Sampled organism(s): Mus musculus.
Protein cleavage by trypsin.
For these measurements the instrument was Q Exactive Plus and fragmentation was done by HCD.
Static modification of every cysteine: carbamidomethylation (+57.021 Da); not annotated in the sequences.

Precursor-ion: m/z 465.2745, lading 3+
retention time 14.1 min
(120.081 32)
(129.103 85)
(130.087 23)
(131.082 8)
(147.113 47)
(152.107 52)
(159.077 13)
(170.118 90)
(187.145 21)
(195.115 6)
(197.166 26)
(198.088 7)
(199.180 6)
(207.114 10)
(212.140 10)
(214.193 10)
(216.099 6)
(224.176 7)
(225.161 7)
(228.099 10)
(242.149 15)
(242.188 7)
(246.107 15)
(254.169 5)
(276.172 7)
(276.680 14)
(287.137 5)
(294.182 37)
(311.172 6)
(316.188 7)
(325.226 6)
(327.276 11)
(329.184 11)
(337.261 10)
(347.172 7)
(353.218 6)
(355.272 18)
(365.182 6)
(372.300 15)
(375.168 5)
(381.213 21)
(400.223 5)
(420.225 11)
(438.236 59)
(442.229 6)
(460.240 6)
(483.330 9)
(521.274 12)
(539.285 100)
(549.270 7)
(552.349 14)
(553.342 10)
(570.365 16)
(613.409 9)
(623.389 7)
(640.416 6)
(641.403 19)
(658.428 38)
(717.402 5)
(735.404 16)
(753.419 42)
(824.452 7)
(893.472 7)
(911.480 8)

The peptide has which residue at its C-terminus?
Lysine (K)

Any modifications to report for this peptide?
Yes, it has hydroxyisobutyrylation on K7.

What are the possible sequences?
KIIQSAK[+86.0368]TGSFK
Probability correct: 90%
Next best: -

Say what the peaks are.
539.285: y5 | 129.103: y1-H2O | 438.236: y4 | 147.113: y1 | 753.419: y6 | 294.182: y2 | 120.081: immonium F | 130.087: y1-NH3 | 381.213: y3 | 641.403: b6 | 355.272: b3 | 735.404: y6-H2O | 570.365: b5 | 242.149: int(IQ) | 246.107: int(TGS) | 276.680: b5-H2O²⁺ | 552.349: b5-H2O | 159.077: int(SA) | 521.274: y5-H2O | 327.276: a3 | 329.184: int(IQS) | 420.225: y4-H2O | 228.099: int(TGS-H2O) | 553.342: b5-NH3 | 214.193: a2 | 337.261: b3-H2O | 483.330: b4 | 613.409: a6 | 131.082: int(SA-CO) | 911.480: y8 | 893.472: y8-H2O | 276.172: y2-H2O | 623.389: b6-H2O | 316.188: int(K[+86.0368]T) | 242.188: b2 | 824.452: y7 | 225.161: b2-NH3 | 198.088: int(QS-H2O) | 224.176: b2-H2O | 216.099: int(QS) | 311.172: int(IQS-H2O) | 460.240: int(K[+86.0368]TGS) | 400.223: int(IQSA) | 287.137: int(QSA)